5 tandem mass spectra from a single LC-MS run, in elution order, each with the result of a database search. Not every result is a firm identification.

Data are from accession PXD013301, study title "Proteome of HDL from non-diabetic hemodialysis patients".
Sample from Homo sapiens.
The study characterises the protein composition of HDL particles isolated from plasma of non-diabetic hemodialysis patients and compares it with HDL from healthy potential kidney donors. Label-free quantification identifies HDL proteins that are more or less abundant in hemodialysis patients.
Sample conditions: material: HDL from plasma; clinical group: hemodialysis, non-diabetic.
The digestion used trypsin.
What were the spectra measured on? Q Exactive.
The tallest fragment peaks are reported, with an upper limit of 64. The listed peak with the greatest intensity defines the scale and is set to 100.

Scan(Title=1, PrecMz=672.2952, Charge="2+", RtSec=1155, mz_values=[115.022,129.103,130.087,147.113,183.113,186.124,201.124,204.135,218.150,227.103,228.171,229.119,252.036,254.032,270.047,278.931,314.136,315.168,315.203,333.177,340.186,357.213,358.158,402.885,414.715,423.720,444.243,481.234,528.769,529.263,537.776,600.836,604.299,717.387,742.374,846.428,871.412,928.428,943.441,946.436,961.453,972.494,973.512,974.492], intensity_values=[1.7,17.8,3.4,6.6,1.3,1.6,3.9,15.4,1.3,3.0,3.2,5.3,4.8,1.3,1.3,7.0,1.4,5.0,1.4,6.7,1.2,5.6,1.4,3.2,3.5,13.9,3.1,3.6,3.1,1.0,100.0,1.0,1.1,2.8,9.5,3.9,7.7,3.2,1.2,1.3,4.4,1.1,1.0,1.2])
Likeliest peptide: no confident match

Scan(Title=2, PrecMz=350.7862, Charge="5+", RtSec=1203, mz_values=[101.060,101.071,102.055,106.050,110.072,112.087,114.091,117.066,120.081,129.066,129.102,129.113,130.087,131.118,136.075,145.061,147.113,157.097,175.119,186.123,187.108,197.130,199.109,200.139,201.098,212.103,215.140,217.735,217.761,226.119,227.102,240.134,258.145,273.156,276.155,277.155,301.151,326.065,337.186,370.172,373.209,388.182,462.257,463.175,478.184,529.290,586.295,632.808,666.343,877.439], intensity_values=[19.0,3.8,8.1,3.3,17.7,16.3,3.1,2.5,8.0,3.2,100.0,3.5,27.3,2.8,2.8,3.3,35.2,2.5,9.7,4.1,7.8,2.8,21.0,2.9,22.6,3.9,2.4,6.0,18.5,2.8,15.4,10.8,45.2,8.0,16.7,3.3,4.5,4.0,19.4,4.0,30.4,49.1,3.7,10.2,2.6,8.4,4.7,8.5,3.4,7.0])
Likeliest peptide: SGKDPNHFRPAGLPEK, probability 90%
Modifications: none
Backbone bonds with an ion: 7 of 15
Peak labels: int(AG-CO) 101.071, immonium E 102.055, immonium H 110.072, immonium R-NH3 112.087, a2 117.066, immonium F 120.081, int(AG) 129.066, y1-H2O 129.102, immonium R 129.113, y1-NH3 130.087, b2 145.061, y1 147.113, int(GK) 186.123, y3++ 187.108, int(PE-CO) 199.109, int(PN) 212.103, int(PAG) 226.119, int(PE) 227.102, y2-H2O 258.145, b3 273.156, y2 276.155, int(GKD) 301.151, b4-H2O 370.172, y3 373.209, b4 388.182, b12++ 632.808

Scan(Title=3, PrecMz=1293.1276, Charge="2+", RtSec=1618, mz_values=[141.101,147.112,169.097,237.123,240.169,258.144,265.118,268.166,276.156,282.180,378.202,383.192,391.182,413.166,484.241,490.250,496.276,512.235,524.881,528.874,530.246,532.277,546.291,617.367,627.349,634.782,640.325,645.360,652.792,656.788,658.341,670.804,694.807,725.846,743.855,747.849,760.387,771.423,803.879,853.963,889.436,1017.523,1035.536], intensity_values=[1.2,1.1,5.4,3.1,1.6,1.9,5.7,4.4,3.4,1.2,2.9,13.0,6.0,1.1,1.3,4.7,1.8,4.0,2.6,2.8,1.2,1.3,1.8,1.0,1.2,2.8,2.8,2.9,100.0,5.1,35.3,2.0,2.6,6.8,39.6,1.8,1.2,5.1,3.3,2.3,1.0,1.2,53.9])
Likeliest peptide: not identified

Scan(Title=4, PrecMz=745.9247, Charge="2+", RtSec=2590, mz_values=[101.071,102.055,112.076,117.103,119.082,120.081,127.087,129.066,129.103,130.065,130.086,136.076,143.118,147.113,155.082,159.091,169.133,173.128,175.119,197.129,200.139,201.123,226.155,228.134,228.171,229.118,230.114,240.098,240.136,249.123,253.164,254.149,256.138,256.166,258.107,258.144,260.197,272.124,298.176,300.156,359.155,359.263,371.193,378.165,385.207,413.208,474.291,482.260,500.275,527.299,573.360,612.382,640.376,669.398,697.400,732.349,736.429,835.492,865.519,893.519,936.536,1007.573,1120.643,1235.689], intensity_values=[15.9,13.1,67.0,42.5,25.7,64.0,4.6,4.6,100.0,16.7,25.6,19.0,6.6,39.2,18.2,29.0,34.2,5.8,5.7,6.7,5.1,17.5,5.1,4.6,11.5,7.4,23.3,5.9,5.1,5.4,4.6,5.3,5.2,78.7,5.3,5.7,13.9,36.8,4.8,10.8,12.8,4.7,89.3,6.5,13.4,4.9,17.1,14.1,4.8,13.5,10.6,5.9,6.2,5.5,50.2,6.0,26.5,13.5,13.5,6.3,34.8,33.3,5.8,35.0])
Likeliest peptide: not identified

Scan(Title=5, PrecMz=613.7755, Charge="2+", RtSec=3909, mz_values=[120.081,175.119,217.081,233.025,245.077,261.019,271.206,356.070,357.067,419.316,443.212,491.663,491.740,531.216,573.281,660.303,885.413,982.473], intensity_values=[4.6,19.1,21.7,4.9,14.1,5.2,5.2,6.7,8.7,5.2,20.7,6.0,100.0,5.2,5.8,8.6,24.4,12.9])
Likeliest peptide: unassigned